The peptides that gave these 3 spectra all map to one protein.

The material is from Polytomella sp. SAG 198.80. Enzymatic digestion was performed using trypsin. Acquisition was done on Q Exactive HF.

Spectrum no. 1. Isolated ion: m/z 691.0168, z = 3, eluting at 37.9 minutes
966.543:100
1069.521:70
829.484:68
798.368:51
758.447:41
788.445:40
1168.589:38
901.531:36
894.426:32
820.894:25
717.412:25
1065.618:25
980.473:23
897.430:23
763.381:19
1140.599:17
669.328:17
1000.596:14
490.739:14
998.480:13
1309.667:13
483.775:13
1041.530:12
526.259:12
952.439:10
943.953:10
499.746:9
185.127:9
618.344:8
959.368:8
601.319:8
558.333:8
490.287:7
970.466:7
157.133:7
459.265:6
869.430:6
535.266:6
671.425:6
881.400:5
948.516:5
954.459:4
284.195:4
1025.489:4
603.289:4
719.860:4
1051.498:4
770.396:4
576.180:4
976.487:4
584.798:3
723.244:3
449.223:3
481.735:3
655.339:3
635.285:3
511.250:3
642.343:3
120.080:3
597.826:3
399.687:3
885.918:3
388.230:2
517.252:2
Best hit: ALVFDSEDEVHASLVAAAAR, 99%
Peak assignments: 966.543: y10; 829.484: y9; 758.447: y8; 894.426: y17++; 820.894: y16++; 1065.618: y11; 763.381: y15++; 1309.667: y13; 483.775: y10++; 943.953: y18++; 185.127: b2; 558.333: y6; 157.133: a2; 459.265: y5; 284.195: b3; 719.860: y14++; 655.339: y13++; 120.080: immonium F; 597.826: y12++; 885.918: y17-NH3++; 388.230: y4

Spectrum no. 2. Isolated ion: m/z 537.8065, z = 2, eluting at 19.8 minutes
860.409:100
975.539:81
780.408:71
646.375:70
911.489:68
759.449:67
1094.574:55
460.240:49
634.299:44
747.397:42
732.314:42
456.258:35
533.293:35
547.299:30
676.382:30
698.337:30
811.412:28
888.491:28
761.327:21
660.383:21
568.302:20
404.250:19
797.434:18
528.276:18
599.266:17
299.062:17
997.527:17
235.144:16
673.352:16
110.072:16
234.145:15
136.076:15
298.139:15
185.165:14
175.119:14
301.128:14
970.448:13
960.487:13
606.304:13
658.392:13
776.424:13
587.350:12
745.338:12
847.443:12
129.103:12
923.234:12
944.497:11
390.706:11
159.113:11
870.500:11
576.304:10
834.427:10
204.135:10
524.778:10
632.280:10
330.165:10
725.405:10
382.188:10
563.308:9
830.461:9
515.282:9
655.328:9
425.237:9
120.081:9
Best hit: VSELIETVGK, 99%
Peak assignments: 975.539: y9; 646.375: y6; 759.449: y7; 533.293: y5; 888.491: y8; 404.250: y4; 298.139: b3-H2O; 129.103: y1-H2O; 159.113: a2; 870.500: y8-H2O; 204.135: y2; 330.165: internal SEL; 515.282: y5-H2O

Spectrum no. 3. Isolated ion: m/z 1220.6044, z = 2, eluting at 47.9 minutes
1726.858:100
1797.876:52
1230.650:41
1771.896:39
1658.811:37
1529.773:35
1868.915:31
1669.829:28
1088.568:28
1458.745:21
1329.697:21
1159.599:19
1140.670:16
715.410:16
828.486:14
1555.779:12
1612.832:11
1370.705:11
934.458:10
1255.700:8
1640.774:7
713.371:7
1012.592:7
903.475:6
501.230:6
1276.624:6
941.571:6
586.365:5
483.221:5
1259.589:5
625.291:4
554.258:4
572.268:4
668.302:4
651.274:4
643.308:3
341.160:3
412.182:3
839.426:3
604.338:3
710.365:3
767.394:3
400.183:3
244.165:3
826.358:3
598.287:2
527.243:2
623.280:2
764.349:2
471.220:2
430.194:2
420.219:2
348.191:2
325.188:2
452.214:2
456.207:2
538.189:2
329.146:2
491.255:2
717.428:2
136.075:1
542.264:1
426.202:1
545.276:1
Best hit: ATAADAAAAGGGGQDDQALIENLLAR, 99%
Peak assignments: 1726.858: y17; 1797.876: y18; 1868.915: y19; 1669.829: y16; 1140.670: y10; 715.410: y6; 828.486: y7; 1555.779: y14; 1612.832: y15; 1370.705: y12; 1255.700: y11; 501.230: b6; 941.571: y8; 586.365: y5; 483.221: b6-H2O; 625.291: b8-H2O; 554.258: b7-H2O; 572.268: b7; 643.308: b8; 412.182: b5-H2O; 430.194: b5; 329.146: internal AADA

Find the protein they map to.
Ubiquitin-activating enzyme E1 C-terminal domain-containing protein (PPAR00522_LOCUS579, A0A7S0Y9F7, Polytomella parva).

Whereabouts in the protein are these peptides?
ALVFDSEDEVHASLVAAAAR (254-273), ATAADAAAAGGGGQDDQALIENLLAR (320-345), VSELIETVGK (524-533).

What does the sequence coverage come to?
56 of 569 residues, which is 10%.